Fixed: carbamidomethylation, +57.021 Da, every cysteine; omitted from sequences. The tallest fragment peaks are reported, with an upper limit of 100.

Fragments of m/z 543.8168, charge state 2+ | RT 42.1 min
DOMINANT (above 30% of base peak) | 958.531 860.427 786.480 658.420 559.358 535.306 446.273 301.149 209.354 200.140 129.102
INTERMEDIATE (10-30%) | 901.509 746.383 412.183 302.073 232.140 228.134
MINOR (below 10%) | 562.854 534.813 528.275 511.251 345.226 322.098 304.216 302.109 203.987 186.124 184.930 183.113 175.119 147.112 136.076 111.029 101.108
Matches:
1. KGDQVITIGR (99%)
Elemental formula: C46H83N15O15; Error: -0.2 ppm; Intensity explained: 70%; Bond coverage: 9 of 9; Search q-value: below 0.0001; From protein: Preprotein translocase subunit YajC (BSQ49_03580, A0A3Q8C913); Location: 42-51; Protein's organism: Liquorilactobacillus hordei
Interpreted peaks: 101.108 a1, 175.119 y1, 186.124 b2, 200.140 QV-CO internal, 228.134 QV internal, 232.140 y2, 301.149 b3, 345.226 y3, 412.183 b4-NH3, 446.273 y4, 511.251 b5-NH3, 528.275 b5, 534.813 parent-H2O++, 535.306 parent-NH3++, 559.358 y5, 658.420 y6, 786.480 y7, 901.509 y8, 958.531 y9

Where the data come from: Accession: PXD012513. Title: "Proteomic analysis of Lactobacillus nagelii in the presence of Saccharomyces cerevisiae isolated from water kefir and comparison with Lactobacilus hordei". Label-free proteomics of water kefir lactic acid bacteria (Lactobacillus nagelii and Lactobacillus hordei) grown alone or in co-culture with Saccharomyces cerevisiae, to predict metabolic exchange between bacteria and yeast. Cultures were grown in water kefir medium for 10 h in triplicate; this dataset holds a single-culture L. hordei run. Recorded for this sample: organism: Liquorilactobacillus hordei; strain: TMW 1.1822; material: whole culture cells; treatment: none (single culture); time: 10 hour; medium: water kefir medium. The enzyme used for digestion was trypsin. Which instrument and fragmentation? Q Exactive HF and HCD.